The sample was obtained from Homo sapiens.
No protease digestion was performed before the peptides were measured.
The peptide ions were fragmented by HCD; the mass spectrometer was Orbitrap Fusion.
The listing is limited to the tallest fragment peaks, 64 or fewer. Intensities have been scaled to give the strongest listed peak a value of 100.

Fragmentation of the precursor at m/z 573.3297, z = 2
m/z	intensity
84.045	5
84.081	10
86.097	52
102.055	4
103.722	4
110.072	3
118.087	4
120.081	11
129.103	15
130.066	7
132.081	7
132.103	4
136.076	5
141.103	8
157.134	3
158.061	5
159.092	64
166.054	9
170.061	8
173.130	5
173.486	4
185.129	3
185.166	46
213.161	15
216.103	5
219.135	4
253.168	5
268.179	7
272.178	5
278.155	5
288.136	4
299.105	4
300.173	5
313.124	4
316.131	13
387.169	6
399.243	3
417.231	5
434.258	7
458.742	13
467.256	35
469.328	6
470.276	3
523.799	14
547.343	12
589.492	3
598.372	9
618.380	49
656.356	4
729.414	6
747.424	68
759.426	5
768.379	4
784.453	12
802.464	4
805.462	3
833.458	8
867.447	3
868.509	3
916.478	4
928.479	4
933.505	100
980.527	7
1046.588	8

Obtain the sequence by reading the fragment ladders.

Precursor record: m/z 573.3297 | charge 2+ | neutral mass 1144.645 Da.

y series, C-terminal residue first, counted from water plus a proton (19.018):
y2 278.155: +259.137 = maybe K + M; order not shown
y3 434.258: +156.103 = R
y4 547.343: +113.085 = L/I
y5 618.380: +71.037 = A
y6 747.424: +129.044 = E
y7 933.505: +186.081 = W
y8 1046.588: +113.083 = L/I
Interval from the last y ion to the full peptide (MH+): 99.06 = V

The b ions, taken from the N-terminus, build up from a proton (1.007):
b2 213.161: +212.154 = maybe L/I + V; order not shown
b3 399.243: +186.082 = W
b ion 868.509: +469.266 = an open gap
Whole peptide (MH+, less water) minus the last b ion: 259.13 = maybe K + M; order not shown

Putting the steps together: VLWEALR(259.137 Da). This is not a full sequence. Any L could be I.

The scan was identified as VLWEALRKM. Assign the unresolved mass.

259.137: KM, 259.135 by calculation
The peptide's calculated mass is 1144.643 Da.

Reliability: almost certain, 99%
Annotated peaks: 84.045 (immonium E-H2O), 84.081 (immonium K-NH3), 86.097 (immonium L/I), 102.055 (immonium E), 157.134 (internal-AL-CO), 159.092 (immonium W), 185.129 (internal-AL), 185.166 (a2), 213.161 (b2), 272.178 (internal-LW-CO), 278.155 (y2), 288.136 (internal-WE-CO), 300.173 (internal-LW), 316.131 (internal-WE), 387.169 (internal-WEA), 399.243 (b3), 417.231 (y3-NH3), 434.258 (y3), 458.742 (y7-NH3^2), 467.256 (y7^2), 469.328 (internal-ALRK), 470.276 (internal-EALR), 523.799 (y8^2), 547.343 (y4), 618.380 (y5), 729.414 (y6-H2O), 747.424 (y6), 868.509 (b7), 916.478 (y7-NH3), 933.505 (y7), 1046.588 (y8)